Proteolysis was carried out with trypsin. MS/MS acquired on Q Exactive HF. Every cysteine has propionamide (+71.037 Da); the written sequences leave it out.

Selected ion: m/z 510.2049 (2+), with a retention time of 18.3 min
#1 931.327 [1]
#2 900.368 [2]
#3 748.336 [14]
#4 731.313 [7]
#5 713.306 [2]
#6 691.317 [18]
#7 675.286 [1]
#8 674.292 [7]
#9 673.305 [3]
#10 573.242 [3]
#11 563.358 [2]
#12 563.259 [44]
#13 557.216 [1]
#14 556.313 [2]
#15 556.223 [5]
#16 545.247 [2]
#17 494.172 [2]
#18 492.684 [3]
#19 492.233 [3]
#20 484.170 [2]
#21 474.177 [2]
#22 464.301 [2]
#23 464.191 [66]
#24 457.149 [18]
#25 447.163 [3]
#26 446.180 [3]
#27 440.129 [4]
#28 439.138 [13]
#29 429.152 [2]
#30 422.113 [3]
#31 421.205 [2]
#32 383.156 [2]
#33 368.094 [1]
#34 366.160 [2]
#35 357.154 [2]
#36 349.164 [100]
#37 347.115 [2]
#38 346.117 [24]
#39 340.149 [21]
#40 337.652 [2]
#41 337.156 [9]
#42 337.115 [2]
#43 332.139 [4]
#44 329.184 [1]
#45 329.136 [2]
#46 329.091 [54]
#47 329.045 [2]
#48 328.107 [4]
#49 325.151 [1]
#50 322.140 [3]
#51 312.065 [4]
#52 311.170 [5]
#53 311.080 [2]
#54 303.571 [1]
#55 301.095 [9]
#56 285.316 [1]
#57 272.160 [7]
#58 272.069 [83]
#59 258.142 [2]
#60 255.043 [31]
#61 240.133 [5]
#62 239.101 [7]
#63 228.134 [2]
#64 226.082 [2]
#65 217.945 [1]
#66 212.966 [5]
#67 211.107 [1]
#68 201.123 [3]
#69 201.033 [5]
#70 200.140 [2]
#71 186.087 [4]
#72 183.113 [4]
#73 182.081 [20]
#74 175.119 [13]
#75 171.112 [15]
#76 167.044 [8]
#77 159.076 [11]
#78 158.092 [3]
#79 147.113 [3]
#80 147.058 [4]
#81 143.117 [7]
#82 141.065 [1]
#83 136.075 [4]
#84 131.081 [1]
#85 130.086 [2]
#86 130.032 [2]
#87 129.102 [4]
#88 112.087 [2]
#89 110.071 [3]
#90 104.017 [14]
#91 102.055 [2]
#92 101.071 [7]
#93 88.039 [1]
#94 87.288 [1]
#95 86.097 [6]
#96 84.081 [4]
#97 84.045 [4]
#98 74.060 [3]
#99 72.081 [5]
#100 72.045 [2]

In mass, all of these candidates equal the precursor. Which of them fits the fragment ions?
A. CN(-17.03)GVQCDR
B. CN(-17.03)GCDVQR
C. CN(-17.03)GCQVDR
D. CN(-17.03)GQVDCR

Chosen: D (CN(-17.03)GQVDCR). Matched b and y ions per candidate: 7 for A, 5 for B, 5 for C and 10 for D.

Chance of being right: 0.90
Peak annotations: 72.081 -> immonium V; 84.045 -> immonium Q-NH3; 88.039 -> immonium D; 101.071 -> immonium Q; 112.087 -> immonium R-NH3; 147.058 -> a1; 158.092 -> y1-NH3; 175.119 -> y1; 186.087 -> GQ internal; 200.140 -> QV-CO internal; 228.134 -> QV internal; 255.043 -> b2-NH3; 272.069 -> b2; 301.095 -> a3; 311.080 -> b3-H2O; 312.065 -> b3-NH3; 329.091 -> b3; 332.139 -> y2-NH3; 337.156 -> y5-H2O^2+; 337.652 -> y5-NH3^2+; 349.164 -> y2; 366.160 -> y6-NH3^2+; 429.152 -> a4; 439.138 -> b4-H2O; 446.180 -> y3-H2O; 447.163 -> y3-NH3; 457.149 -> b4; 464.191 -> y3; 545.247 -> y4-H2O; 556.223 -> b5; 563.259 -> y4; 673.305 -> y5-H2O; 674.292 -> y5-NH3; 691.317 -> y5; 731.313 -> y6-NH3; 748.336 -> y6